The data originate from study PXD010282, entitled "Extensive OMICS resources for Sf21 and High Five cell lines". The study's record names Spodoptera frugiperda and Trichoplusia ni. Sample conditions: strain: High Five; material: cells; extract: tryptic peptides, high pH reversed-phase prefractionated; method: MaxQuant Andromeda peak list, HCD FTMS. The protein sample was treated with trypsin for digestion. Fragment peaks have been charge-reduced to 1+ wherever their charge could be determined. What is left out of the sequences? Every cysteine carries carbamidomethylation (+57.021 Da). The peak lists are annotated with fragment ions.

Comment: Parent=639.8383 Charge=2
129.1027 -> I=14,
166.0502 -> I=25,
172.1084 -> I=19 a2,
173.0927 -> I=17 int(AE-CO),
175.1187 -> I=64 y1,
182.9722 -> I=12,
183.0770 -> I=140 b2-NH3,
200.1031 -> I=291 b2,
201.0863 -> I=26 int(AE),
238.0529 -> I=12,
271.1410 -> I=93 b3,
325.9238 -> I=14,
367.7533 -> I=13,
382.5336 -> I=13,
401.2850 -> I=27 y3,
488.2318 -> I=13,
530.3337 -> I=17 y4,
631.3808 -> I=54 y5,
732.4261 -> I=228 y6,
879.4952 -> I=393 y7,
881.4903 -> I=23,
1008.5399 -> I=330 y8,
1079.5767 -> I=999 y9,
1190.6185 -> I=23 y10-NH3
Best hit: AQAEFTTEILR (0.99)
Modifications: none
Elemental formula: C56H91N15O19
Monoisotopic mass: 1277.6616 Da
Mass error: +0.4 ppm
Backbone bonds with an ion: 8 of 10
Precursor neutral mass: 1277.662 Da
Order taken from the database: A1-Q2